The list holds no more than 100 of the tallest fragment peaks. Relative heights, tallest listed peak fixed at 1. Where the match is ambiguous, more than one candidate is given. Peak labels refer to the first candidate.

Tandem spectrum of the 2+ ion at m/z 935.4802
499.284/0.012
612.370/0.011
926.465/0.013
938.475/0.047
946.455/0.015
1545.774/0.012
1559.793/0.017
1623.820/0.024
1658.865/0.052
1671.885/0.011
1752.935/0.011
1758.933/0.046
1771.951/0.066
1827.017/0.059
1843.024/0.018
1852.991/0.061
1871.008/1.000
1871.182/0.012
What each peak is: p-H2O++ 926.465
Proposed peptide: AALTFVQDENM(+15.99)INFIK - tentative, 60%
Measured neutral mass: 1868.946 Da

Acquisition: In terms of species, the sample is from Mus musculus. The protease used was trypsin. The instrument used was timsTOF Pro. The software merged each recognised isotope cluster into one peak at charge 1.